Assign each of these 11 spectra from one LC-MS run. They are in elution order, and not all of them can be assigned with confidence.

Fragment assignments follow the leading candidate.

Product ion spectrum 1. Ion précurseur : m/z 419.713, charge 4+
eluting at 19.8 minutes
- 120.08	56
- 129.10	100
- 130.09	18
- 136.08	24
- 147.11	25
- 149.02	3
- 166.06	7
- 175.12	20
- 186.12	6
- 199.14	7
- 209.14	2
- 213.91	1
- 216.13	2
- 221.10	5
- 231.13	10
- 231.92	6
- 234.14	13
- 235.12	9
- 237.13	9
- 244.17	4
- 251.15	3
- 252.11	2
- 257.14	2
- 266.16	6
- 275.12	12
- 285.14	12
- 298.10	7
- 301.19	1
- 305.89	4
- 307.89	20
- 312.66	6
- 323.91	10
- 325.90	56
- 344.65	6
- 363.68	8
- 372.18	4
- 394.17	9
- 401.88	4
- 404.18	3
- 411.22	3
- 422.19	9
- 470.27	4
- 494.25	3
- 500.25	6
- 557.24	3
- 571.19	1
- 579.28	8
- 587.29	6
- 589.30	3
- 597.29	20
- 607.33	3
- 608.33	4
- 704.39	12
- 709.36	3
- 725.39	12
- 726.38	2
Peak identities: 147.11 (y1 +K), 234.14 (y2 +S), 470.27 (y4 +HV), 607.33 (y5 +H), 704.39 (y6 +P), 285.14 (b2 +FH), 422.19 (b3 +H), 394.17 (b6++ +M(ox)FA), 129.10 (y1-H2O), 130.09 (y1-NH3), 216.13 (y2-H2O), 404.18 (b3-H2O), 257.14 (a2), 120.08 (imm. F)
Candidate: FHHM(ox)FAGKPHHVSK
How sure: very strong, 99%

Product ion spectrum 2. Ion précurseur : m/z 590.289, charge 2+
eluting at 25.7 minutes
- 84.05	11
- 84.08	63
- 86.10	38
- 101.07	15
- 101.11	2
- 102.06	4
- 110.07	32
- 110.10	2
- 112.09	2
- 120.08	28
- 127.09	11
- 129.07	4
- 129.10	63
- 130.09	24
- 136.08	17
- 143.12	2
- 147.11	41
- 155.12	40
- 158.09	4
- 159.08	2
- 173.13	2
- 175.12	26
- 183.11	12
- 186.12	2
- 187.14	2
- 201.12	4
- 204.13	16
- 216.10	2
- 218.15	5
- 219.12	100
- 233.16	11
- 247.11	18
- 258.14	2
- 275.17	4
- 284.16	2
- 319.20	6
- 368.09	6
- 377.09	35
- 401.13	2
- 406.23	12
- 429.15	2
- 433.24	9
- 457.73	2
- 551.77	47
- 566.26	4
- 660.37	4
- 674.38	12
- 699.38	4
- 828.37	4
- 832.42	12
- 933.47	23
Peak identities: 147.11 (y1 +K), 218.15 (y2 +A), 319.20 (y3 +T), 433.24 (y4 +N), 660.37 (y6 +NI), 832.42 (y8 +GD), 933.47 (y9 +T), 247.11 (b2 +M(ox)V), 129.10 (y1-H2O), 130.09 (y1-NH3), 201.12 (y2-NH3), 183.11 (b2-CH4SO), 284.16 (b3-CH4SO), 219.12 (a2), 258.14 (internal VTG), 84.08 (imm. K-NH3), 86.10 (imm. L/I), 101.11 (imm. K)
Candidate: M(ox)VTGDNINTAK
How sure: very strong, 99%

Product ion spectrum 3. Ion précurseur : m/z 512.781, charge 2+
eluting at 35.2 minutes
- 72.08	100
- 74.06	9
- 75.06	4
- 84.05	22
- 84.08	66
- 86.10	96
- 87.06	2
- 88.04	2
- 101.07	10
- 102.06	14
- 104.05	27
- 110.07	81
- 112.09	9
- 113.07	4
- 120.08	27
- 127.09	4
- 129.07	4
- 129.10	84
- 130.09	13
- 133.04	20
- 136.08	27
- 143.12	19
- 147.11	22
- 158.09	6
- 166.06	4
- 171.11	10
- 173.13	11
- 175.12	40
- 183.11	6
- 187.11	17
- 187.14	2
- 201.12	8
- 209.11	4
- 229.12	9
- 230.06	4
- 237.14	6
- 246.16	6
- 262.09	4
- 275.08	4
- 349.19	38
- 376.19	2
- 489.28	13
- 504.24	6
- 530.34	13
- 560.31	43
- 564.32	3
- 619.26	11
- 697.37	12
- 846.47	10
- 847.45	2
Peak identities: 175.12 (y1 +R), 489.28 (y4 +LNS), 560.31 (y5 +A), 697.37 (y6 +H), 349.19 (y6++), 229.12 (b2 +LD), 158.09 (y1-NH3), 201.12 (a2), 237.14 (internal VH), 72.08 (imm. V), 86.10 (imm. L/I), 87.06 (imm. N), 88.04 (imm. D), 110.07 (imm. H), 112.09 (imm. R-NH3)
Candidate: LDVHALNSR
How sure: very strong, 99%

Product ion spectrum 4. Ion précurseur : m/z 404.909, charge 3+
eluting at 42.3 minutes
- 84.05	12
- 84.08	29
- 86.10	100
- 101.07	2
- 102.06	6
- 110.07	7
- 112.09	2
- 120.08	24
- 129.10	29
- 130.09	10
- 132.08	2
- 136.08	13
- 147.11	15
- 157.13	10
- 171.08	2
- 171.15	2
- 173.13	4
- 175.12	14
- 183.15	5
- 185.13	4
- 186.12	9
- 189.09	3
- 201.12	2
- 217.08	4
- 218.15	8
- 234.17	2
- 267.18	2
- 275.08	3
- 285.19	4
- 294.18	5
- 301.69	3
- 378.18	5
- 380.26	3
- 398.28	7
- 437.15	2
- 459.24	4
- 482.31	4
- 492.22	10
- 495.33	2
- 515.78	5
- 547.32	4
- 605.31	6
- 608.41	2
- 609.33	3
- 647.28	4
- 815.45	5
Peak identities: 147.11 (y1 +K), 218.15 (y2 +A), 378.18 (y3 +C(cam)), 492.22 (y4 +N), 605.31 (y5 +I), 815.45 (y7 +PL), 398.28 (b4), 495.33 (b5 +P), 608.41 (b6 +L), 129.10 (y1-H2O), 130.09 (y1-NH3), 201.12 (y2-NH3), 380.26 (b4-H2O), 186.12 (internal GK), 275.08 (internal NC(cam)), 285.19 (internal GKV), 84.08 (imm. K-NH3), 86.10 (imm. L/I)
Candidate: LGKVPLINC(cam)AK
How sure: very strong, 99%

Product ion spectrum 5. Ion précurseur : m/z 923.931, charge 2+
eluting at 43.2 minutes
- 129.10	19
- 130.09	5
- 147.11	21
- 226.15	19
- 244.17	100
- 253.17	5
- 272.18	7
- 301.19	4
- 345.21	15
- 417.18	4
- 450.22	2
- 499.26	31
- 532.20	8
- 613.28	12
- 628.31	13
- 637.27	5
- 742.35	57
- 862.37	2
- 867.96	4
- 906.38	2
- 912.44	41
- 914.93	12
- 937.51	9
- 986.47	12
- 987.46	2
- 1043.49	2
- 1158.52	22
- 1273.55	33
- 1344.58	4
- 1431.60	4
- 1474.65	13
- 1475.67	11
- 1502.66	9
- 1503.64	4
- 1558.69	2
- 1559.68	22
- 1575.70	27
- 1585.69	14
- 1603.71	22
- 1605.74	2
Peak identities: 147.11 (y1 +K), 244.17 (y2 +P), 345.21 (y3 +T), 499.26 (b5), 628.31 (b6 +E), 742.35 (b7 +N), 986.47 (b9 +PF), 1043.49 (b10 +G), 1158.52 (b11 +D), 1273.55 (b12 +D), 637.27 (b12++), 1344.58 (b13 +A), 1431.60 (b14 +S), 1502.66 (b15 +A), 1603.71 (b16 +T), 129.10 (y1-H2O), 130.09 (y1-NH3), 226.15 (y2-H2O), 1503.64 (y15-NH3), 1559.68 (y16-H2O), 253.17 (b2-NH3), 1585.69 (b16-H2O), 1575.70 (a16), 914.93 (parent-H2O++), 417.18 (internal PFGD), 532.20 (internal PFGDD)
Candidate: LRGGDENPFGDDASATPK
How sure: very strong, 99%

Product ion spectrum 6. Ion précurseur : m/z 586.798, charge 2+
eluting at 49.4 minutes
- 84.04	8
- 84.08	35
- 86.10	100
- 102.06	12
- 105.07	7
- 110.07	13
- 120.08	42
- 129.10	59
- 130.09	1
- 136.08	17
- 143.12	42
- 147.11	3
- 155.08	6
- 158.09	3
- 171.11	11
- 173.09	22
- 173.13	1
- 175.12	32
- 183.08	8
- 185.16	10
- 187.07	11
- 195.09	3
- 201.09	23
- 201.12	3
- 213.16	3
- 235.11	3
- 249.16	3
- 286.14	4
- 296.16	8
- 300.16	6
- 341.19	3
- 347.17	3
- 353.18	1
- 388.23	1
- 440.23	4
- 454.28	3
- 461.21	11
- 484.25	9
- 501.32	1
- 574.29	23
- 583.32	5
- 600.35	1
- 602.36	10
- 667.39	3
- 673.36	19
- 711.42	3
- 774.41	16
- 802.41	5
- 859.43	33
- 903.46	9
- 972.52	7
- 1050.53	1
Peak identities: 175.12 (y1 +R), 347.17 (y3 +GD), 461.21 (y4 +N), 574.29 (y5 +L), 673.36 (y6 +V), 802.41 (y7 +E), 859.43 (y8 +G), 972.52 (y9 +L), 201.09 (b2 +EA), 158.09 (y1-NH3), 183.08 (b2-H2O), 296.16 (b3-H2O), 353.18 (b4-H2O), 102.06 (a1), 173.09 (a2), 143.12 (internal LG-CO), 171.11 (internal LG), 185.16 (internal VL-CO), 187.07 (internal GE), 213.16 (internal VL), 286.14 (internal GEV), 300.16 (internal LGE), 84.04 (imm. E-H2O), 86.10 (imm. L/I)
Candidate: EALGEVLNGDR
How sure: very strong, 99%

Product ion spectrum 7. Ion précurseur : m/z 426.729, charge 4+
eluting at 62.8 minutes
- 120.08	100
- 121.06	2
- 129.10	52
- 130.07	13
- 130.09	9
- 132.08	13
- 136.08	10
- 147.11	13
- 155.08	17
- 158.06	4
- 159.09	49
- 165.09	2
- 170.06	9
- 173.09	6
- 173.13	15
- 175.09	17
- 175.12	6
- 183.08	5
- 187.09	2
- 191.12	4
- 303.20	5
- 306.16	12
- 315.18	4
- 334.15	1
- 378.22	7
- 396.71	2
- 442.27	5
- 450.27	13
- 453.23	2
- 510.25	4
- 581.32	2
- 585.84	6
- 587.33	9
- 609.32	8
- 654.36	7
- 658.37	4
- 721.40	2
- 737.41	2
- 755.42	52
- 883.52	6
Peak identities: 147.11 (y1 +K), 303.20 (y3 +GV), 450.27 (y4 +F), 587.33 (y5 +H), 658.37 (y6 +A), 755.42 (y7 +P), 378.22 (y7++), 883.52 (y8 +K), 442.27 (y8++), 585.84 (y11++ +SSI), 129.10 (y1-H2O), 130.09 (y1-NH3), 183.08 (b2-H2O), 173.09 (a2), 306.16 (internal PAH), 334.15 (internal FW), 453.23 (internal PAHF), 510.25 (internal PAHFG), 609.32 (internal PAHFGV), 120.08 (imm. F), 159.09 (imm. W)
Candidate: EAFWSSIKPAHFGVK
How sure: very strong, 99%

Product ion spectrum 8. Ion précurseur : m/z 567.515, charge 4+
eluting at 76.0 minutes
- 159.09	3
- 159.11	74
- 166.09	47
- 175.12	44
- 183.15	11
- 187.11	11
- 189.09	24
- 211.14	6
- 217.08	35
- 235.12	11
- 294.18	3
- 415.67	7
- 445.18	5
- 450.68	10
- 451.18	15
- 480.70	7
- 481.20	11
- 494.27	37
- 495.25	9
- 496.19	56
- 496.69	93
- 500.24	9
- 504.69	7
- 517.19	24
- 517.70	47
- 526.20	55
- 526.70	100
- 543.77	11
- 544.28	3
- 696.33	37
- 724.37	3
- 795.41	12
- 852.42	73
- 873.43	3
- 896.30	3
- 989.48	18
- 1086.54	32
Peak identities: 175.12 (y1 +R), 494.27 (y4 +AFT), 696.33 (y6 +SD), 795.41 (y7 +V), 852.42 (y8 +G), 989.48 (y9 +H), 495.25 (y9++), 1086.54 (y10 +P), 543.77 (y10++)
Candidate: VMFDFHSM(ox)GLPHGVSDAFTR
How sure: moderate, 65%
Other contenders: VM(ox)FDFHSMGLPHGVSDAFTR - very weak, 20%
These differ only in where the modification sits.

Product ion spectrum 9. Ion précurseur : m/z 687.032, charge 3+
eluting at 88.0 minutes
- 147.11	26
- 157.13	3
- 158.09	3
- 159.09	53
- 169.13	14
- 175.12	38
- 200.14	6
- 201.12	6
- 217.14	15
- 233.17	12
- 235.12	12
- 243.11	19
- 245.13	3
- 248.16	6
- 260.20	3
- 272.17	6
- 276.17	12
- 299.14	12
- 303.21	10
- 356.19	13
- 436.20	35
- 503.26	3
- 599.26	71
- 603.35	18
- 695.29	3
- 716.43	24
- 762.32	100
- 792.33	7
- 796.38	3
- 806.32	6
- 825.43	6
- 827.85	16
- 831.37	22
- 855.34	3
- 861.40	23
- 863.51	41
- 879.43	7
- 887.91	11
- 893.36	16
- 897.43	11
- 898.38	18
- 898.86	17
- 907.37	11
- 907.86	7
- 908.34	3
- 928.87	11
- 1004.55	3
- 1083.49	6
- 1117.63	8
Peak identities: 147.11 (y1 +K), 248.16 (y2 +T), 603.35 (y5 +NQI), 716.43 (y6 +L), 863.51 (y7 +F), 796.38 (b7), 897.43 (b8 +T), 1083.49 (b9 +W), 879.43 (b8-H2O), 157.13 (a2), 356.19 (internal LNQ), 503.26 (internal FLNQ), 159.09 (imm. W)
Candidate: IAPHVM(ox)MTWIFLNQITK
How sure: weak, 60%
Other contenders: IAPHVMM(ox)TWIFLNQITK - weak, 40%
These differ only in where the modification sits.

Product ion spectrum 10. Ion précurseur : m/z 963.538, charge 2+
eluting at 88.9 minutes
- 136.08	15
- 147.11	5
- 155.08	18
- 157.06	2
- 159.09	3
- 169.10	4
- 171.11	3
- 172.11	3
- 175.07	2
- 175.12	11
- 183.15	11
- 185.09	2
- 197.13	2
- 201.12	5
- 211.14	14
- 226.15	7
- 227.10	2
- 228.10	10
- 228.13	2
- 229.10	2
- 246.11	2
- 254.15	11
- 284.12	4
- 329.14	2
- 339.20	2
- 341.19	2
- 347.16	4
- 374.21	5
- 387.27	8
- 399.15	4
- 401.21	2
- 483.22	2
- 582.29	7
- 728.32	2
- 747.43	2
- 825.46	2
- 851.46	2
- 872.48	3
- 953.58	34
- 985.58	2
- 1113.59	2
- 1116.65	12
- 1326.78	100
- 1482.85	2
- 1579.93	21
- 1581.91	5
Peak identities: 175.12 (y1 +R), 387.27 (y3 +VI), 953.58 (y8), 1116.65 (y9 +Y), 1326.78 (y11 +PL), 1579.93 (y14 +PGV), 175.07 (b2 +SS), 246.11 (b3 +A), 347.16 (b4 +T), 157.06 (b2-H2O), 228.10 (b3-H2O), 329.14 (b4-H2O), 483.22 (b6-H2O), 582.29 (b7-H2O), 155.08 (internal PG), 183.15 (internal PL-CO), 197.13 (internal VP), 211.14 (internal PL), 254.15 (internal PGV), 339.20 (internal PLQ), 374.21 (internal PLY), 136.08 (imm. Y)
Candidate: SSATPGVPLYPLQLDVIR
How sure: very strong, 99%

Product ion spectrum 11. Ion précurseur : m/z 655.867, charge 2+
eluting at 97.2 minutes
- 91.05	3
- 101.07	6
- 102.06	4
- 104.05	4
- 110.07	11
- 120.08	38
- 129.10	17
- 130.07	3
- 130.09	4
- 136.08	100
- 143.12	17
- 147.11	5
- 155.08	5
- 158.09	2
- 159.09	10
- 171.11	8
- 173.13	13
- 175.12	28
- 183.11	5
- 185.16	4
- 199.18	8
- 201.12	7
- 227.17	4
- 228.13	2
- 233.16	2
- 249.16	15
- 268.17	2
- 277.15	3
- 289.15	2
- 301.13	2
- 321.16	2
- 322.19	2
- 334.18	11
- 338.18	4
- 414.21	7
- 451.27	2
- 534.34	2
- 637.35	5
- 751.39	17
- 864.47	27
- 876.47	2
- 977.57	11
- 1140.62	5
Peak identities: 175.12 (y1 +R), 338.18 (y2 +Y), 451.27 (y3 +I), 637.35 (y4 +W), 751.39 (y5 +N), 864.47 (y6 +L), 977.57 (y7 +I), 1140.62 (y8 +Y), 171.11 (b2 +GL), 334.18 (b3 +Y), 158.09 (y1-NH3), 321.16 (y2-NH3), 143.12 (a2), 199.18 (internal IL-CO), 227.17 (internal IL), 228.13 (internal LN), 249.16 (internal LY-CO), 277.15 (internal LY), 301.13 (internal NW), 414.21 (internal LNW), 136.08 (imm. Y), 159.09 (imm. W)
Candidate: GLYILNWIYR
How sure: strong, 95%

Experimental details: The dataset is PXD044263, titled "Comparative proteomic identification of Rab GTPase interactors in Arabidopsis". Biological source: Arabidopsis thaliana. Cleavage enzyme: trypsin. Measurements were performed with Q Exactive as the instrument.